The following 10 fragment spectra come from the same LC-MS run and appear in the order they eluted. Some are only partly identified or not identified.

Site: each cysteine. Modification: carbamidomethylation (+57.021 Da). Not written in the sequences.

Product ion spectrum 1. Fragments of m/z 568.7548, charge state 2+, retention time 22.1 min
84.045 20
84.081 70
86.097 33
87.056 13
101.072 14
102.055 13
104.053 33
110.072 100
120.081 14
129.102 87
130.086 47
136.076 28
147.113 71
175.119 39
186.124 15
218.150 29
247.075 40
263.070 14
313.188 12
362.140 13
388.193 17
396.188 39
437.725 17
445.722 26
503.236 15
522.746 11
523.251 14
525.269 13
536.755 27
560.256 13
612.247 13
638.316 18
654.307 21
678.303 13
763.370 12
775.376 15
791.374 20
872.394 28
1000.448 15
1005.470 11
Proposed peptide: M[Oxidation]DVHEYQAK (fair); or MDVH[Oxidation]EYQAK (speculative)
Annotation, assuming the first: 84.045 = imm. E-H2O, 84.081 = imm. K-NH3, 101.072 = imm. Q, 102.055 = imm. E, 104.053 = imm. M, 110.072 = imm. H, 129.102 = y1-H2O, 130.086 = y1-NH3, 136.076 = imm. Y, 147.113 = y1, 218.150 = y2, 263.070 = b2, 362.140 = b3, 388.193 = y6++, 437.725 = y7++, 536.755 = parent-CH4SO++, 638.316 = y5, 775.376 = y6

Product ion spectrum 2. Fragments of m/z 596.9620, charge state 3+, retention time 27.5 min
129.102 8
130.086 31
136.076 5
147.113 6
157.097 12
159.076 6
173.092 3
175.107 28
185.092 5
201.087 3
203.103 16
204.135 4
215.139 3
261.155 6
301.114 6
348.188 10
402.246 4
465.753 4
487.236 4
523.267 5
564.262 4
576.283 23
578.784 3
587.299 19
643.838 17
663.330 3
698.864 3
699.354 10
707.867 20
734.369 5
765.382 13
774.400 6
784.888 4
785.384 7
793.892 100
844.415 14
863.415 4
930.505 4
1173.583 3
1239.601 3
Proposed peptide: TTGDQIQDRPLSESGGK (firm)
Modified residues: none
Backbone bonds with an ion: 14 of 16
Annotation: 129.102 = y1-H2O, 130.086 = y1-NH3, 147.113 = y1, 159.076 = internal TG, 175.107 = a2, 185.092 = b2-H2O, 203.103 = b2, 204.135 = y2, 261.155 = y3, 301.114 = internal GDQ, 348.188 = y4, 465.753 = y9++, 523.267 = y10++, 564.262 = y6, 578.784 = y11-NH3++, 587.299 = y11++, 643.838 = y12++, 698.864 = y13-H2O++, 699.354 = y13-NH3++, 707.867 = y13++, 765.382 = y14++, 774.400 = y8, 784.888 = y15-H2O++, 785.384 = y15-NH3++, 793.892 = y15++, 844.415 = y16++, 930.505 = y9, 1173.583 = y11

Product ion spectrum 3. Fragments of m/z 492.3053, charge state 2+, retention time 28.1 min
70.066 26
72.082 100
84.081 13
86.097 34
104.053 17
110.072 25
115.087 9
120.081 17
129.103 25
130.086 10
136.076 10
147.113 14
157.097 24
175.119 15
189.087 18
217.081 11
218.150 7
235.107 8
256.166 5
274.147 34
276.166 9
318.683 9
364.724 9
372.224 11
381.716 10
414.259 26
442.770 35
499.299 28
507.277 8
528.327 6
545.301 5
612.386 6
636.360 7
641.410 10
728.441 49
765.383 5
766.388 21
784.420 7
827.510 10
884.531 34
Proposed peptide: VGVSLRPGAK (firm)
Modified residues: none
Backbone bonds with an ion: 8 of 9
Annotation: 70.066 = imm. P, 72.082 = imm. V, 84.081 = imm. K-NH3, 86.097 = imm. L/I, 129.103 = a2, 130.086 = y1-NH3, 147.113 = y1, 157.097 = b2, 218.150 = y2, 256.166 = b3, 364.724 = y7++, 372.224 = y4, 414.259 = y8++, 442.770 = y9++, 528.327 = y5, 612.386 = b6, 641.410 = y6, 728.441 = y7, 827.510 = y8, 884.531 = y9

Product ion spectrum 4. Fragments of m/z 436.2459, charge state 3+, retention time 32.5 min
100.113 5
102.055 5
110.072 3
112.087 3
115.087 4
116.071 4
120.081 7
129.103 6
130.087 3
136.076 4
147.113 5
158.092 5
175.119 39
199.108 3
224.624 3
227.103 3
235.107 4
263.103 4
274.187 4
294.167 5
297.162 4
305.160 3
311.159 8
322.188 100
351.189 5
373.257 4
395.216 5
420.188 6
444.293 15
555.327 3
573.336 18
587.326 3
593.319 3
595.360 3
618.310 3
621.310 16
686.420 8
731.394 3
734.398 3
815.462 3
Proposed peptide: RHTPEIEAVVR (firm)
Modified residues: none
Backbone bonds with an ion: 9 of 10
Protein match: Phosphoenolpyruvate carboxylase (ppc, A0A3G8M6Q0)
Annotation: 102.055 = imm. E, 110.072 = imm. H, 112.087 = imm. R-NH3, 158.092 = y1-NH3, 175.119 = y1, 199.108 = internal TP, 227.103 = internal PE, 274.187 = y2, 294.167 = b2, 311.159 = b5++, 373.257 = y3, 395.216 = b3, 444.293 = y4, 555.327 = y5-H2O, 573.336 = y5, 593.319 = a5, 621.310 = b5, 686.420 = y6, 734.398 = b6, 815.462 = y7

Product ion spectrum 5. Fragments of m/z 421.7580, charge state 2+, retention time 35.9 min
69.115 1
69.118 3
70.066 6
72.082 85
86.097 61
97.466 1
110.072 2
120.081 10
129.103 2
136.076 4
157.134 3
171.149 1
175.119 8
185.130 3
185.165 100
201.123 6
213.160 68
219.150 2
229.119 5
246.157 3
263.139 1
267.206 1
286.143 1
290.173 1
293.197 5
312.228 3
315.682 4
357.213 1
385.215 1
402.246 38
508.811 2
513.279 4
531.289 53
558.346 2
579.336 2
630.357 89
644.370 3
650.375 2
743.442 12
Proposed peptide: VLVEGVAR (firm)
Modified residues: none
Backbone bonds with an ion: 6 of 7
Annotation: 72.082 = imm. V, 86.097 = imm. L/I, 175.119 = y1, 185.165 = a2, 201.123 = internal VE-CO, 213.160 = b2, 229.119 = internal VE, 246.157 = y2, 286.143 = internal VEG, 312.228 = b3, 315.682 = y6++, 385.215 = y4-NH3, 402.246 = y4, 513.279 = y5-H2O, 531.289 = y5, 630.357 = y6, 743.442 = y7

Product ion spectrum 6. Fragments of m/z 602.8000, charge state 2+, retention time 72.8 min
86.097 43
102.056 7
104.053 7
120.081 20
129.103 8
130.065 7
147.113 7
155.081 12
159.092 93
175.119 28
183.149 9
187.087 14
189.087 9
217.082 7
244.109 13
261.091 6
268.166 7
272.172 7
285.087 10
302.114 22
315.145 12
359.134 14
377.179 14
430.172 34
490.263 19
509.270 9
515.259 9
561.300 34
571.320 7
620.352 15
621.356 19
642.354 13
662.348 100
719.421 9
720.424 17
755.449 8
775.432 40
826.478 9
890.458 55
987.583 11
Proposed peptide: AGWDITALSDR (firm)
Modified residues: none
Backbone bonds with an ion: 7 of 10
Annotation: 86.097 = imm. L/I, 159.092 = imm. W, 175.119 = y1, 244.109 = internal GW, 302.114 = internal WD, 315.145 = b3, 359.134 = internal GWD, 377.179 = y3, 430.172 = b4, 490.263 = y4, 561.300 = y5, 662.348 = y6, 775.432 = y7, 890.458 = y8

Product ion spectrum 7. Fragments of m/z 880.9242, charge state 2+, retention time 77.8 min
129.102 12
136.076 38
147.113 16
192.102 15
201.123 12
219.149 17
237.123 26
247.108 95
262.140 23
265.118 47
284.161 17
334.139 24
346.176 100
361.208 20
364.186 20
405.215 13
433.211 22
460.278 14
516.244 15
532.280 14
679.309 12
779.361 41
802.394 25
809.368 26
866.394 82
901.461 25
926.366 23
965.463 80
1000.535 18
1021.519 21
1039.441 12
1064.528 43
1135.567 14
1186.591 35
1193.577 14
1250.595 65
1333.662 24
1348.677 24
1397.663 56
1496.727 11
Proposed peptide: YTVFGEVVSGM[Oxidation]DVVDK (firm)
Modified residues: oxidation on M11
Backbone bonds with an ion: 12 of 15
Annotation: 129.102 = y1-H2O, 136.076 = imm. Y, 147.113 = y1, 201.123 = internal TV, 237.123 = a2, 247.108 = b2-H2O, 262.140 = y2, 265.118 = b2, 334.139 = internal FGE, 346.176 = b3-H2O, 361.208 = y3, 364.186 = b3, 405.215 = internal TVFG, 433.211 = internal VFGE, 460.278 = y4, 679.309 = b6-H2O, 779.361 = y7, 802.394 = y8-CH4SO, 866.394 = y8, 901.461 = y9-CH4SO, 965.463 = y9, 1000.535 = y10-CH4SO, 1064.528 = y10, 1186.591 = y12-CH4SO, 1193.577 = y11, 1250.595 = y12, 1333.662 = y13-CH4SO, 1397.663 = y13, 1496.727 = y14

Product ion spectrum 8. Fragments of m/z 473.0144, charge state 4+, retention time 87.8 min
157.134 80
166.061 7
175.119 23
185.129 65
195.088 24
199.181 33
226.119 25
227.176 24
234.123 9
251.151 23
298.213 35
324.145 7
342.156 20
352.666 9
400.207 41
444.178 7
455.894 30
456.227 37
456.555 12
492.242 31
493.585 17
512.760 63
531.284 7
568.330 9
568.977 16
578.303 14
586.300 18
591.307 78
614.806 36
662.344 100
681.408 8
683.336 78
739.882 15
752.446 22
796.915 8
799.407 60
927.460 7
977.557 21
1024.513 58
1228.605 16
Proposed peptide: LALLLHGFPQHAVMWR (firm)
Modified residues: none
Backbone bonds with an ion: 13 of 15
Annotation: 157.134 = a2, 175.119 = y1, 185.129 = b2, 195.088 = internal HG, 199.181 = internal LL-CO, 226.119 = internal PQ, 227.176 = internal LL, 251.151 = internal LH, 298.213 = b3, 342.156 = internal HGF, 400.207 = y6++, 455.894 = y11+++, 456.227 = y11+++ isotope, 492.242 = y3, 493.585 = y12+++, 512.760 = y8++, 531.284 = y13+++, 568.977 = y14+++, 586.300 = y9++, 591.307 = y4, 614.806 = y10++, 662.344 = y5, 683.336 = y11++, 739.882 = y12++, 799.407 = y6, 927.460 = y7, 1024.513 = y8, 1228.605 = y10

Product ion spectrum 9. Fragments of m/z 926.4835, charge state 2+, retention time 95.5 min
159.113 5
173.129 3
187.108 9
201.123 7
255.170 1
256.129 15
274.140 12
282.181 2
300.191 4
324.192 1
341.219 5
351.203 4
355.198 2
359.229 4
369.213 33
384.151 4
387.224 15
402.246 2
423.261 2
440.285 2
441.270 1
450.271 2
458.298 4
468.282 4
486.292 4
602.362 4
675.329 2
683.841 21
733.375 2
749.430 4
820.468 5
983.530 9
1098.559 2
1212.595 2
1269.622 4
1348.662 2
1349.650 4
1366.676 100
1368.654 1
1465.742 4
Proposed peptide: SVSLVPGNDYAFSINLR (firm)
Modified residues: none
Backbone bonds with an ion: 12 of 16
Annotation: 159.113 = a2, 173.129 = internal SL-CO, 187.108 = b2, 201.123 = internal SL, 256.129 = b3-H2O, 274.140 = b3, 282.181 = internal VSL-H2O, 300.191 = internal VSL, 341.219 = internal INL, 359.229 = a4, 369.213 = b4-H2O, 384.151 = internal PGND, 387.224 = b4, 402.246 = y3, 458.298 = a5, 468.282 = b5-H2O, 486.292 = b5, 602.362 = y5, 675.329 = y12-NH3++, 683.841 = y12++, 733.375 = y13++, 749.430 = y6, 820.468 = y7, 983.530 = y8, 1098.559 = y9, 1212.595 = y10, 1269.622 = y11, 1348.662 = y12-H2O, 1349.650 = y12-NH3, 1366.676 = y12, 1465.742 = y13

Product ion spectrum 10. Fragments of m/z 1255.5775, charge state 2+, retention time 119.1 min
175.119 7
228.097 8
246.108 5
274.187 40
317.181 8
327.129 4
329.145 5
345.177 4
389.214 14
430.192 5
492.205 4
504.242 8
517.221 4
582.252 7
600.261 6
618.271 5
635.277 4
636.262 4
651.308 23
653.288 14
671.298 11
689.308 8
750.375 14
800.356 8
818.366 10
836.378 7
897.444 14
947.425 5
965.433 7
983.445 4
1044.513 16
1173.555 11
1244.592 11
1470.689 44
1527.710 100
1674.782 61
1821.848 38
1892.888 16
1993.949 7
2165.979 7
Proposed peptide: STGVGDTAFFGPEAEFFVFDDVR (firm)
Modified residues: none
Backbone bonds with an ion: 18 of 22
Protein match: Glutamine synthetase (glnA, A0A3G8M7X7)
Annotation: 175.119 = y1, 228.097 = b3-H2O, 246.108 = b3, 274.187 = y2, 317.181 = a4, 329.145 = internal GVGD, 345.177 = b4, 389.214 = y3, 504.242 = y4, 517.221 = b6, 600.261 = b7-H2O, 618.271 = b7, 651.308 = y5, 671.298 = b8-H2O, 689.308 = b8, 750.375 = y6, 818.366 = b9-H2O, 836.378 = b9, 897.444 = y7, 965.433 = b10-H2O, 983.445 = b10, 1044.513 = y8, 1173.555 = y9, 1244.592 = y10, 1470.689 = y12, 1527.710 = y13, 1674.782 = y14, 1821.848 = y15, 1892.888 = y16, 2165.979 = y19

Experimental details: The material is from Methylocystis hydrogenophila. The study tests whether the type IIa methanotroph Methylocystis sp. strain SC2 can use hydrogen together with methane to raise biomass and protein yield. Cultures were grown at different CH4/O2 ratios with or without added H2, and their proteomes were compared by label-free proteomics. Experimental condition: strain: SC2; material: cells. Digestion was done with trypsin. Spectrometer: Q Exactive.